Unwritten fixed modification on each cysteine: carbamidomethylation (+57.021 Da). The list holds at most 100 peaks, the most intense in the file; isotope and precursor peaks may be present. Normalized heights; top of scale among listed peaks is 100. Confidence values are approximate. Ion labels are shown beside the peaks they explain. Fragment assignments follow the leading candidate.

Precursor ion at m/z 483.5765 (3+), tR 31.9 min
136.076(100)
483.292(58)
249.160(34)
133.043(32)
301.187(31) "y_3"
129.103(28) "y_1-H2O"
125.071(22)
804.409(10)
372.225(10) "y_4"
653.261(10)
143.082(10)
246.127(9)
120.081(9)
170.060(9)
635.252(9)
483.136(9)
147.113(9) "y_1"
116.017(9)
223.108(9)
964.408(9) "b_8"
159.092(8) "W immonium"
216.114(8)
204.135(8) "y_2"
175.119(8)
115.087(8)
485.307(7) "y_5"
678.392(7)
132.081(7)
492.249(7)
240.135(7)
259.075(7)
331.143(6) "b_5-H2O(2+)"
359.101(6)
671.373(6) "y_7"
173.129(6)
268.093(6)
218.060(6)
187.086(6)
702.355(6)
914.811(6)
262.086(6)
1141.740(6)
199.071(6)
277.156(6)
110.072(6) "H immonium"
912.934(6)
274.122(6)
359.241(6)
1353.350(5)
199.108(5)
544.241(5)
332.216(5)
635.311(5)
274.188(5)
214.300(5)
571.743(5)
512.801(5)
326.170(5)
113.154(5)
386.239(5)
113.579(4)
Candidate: WEHPEVGEIAPGK
How sure: 99%
Lower-ranked matches: -
Modifications: none
Calculated monoisotopic mass: 1447.7096 Da
Precursor mass error: -1.3 ppm
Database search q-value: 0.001
Taxon: Synechocystis sp.
Measured neutral mass: 1447.708 Da
Residues whose order the peaks leave open: W1-V6, G7-E8

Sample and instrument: The sample analysed here came from Synechocystis sp. PCC 6803 substr. GT-I. Conditions of this sample: strain: PCC 6803 substrain GT-I; material: cells; medium: BG-11; setting: turbidostat photobioreactor, artificial day-night light regime, 7% CO2. The protease used was trypsin. Spectra from Q Exactive HF, fragmentation method HCD.